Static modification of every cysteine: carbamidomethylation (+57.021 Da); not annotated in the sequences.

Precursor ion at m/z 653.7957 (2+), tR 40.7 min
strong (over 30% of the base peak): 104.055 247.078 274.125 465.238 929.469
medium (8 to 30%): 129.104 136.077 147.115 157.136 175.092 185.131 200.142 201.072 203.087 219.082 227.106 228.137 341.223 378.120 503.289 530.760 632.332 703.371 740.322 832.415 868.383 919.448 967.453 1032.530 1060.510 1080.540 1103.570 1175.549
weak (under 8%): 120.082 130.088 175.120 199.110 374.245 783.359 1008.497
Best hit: MDMPEAEENLK [0.99]
Modified residues: none
Theoretical neutral mass: 1305.5581 Da
Matched intensity: 59%
Bond coverage: 9 of 10
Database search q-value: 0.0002
Taxon: Carnobacterium maltaromaticum
Order not fixed by the main ion series: N9-L10
Fragment annotation:
104.055	Imm-M
129.104	y1-H2O
130.088	y1-NH3
147.115	y1
199.110	int(PE-CO)
219.082	a2
227.106	int(PE)
247.078	b2
374.245	y3
378.120	b3
465.238	y8++
503.289	y4
530.760	y9++
632.332	y5
703.371	y6
832.415	y7
929.469	y8
1060.510	y9
1175.549	y10
Probably mixed in: NLLVQCYQNR/2 at m/z 654.34, with y1 175.120, b2 228.137, b3 341.223, y5 740.322, y6 868.383, y7 967.453, y8 1080.540

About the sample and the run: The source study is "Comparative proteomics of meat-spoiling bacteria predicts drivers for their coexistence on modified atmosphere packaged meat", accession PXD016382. The peptides come from proteins digested with trypsin. Setup: Q Exactive HF-X, HCD.